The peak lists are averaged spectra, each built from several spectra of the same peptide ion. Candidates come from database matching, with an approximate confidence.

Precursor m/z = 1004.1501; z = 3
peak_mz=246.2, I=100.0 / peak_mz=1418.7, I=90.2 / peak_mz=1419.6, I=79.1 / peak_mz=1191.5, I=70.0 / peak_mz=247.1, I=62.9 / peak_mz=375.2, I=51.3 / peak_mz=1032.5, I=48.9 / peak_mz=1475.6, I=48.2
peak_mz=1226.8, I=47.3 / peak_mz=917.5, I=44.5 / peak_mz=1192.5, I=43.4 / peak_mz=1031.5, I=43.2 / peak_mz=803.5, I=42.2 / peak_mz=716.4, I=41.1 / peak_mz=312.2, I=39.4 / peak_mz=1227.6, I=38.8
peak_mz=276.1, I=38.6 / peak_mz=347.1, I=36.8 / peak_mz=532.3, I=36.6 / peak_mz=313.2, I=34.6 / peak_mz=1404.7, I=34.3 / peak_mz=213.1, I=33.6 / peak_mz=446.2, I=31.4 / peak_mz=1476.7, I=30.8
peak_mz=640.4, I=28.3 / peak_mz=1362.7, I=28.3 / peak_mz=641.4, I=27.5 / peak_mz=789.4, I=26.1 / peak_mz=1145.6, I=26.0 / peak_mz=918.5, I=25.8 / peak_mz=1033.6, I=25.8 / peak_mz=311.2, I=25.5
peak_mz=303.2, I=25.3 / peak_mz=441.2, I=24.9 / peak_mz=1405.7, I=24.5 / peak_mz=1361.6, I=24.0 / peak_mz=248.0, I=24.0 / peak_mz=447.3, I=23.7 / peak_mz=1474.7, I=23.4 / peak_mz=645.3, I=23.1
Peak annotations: 246.2 (y2 +AR), 789.4 (y9), 917.5 (y10 +Q), 1032.5 (y11 +N[Deamidated]), 1145.6 (y12 +I), 1404.7 (y14 +C[Carbamidomethyl]V), 1475.6 (y15 +A), 1226.8 (y24(2+)), 375.2 (b3 +VM[Oxidation]Q), 446.2 (b4 +A), 1418.7 (b28(2+)), 347.1 (a3), 918.5 (y10 M+1), 1033.6 (y11 M+1), 1405.7 (y14 M+1), 1476.7 (y15 M+1)
Best candidate: VM[Oxidation]QALPDVEQAVTHAC[Carbamidomethyl]VIN[Deamidated]QAAATGGDAR, 90%
Modified residues: oxidation on M2, carbamidomethylation on C16 and deamidation on N19; Molecular formula: C124H204N38O45S2; Calculated monoisotopic mass: 3009.4284 Da; Share of listed intensity explained: 44%; Bond coverage: 11 of 28; Source protein: Enterobactin synthase component F (entF, P11454); Position in protein: 875-903; Protein's organism: Escherichia coli

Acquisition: Taxonomy: Escherichia coli. Precursors were fragmented using HCD. Fragments were measured at unit resolution, so match them within 0.5 m/z.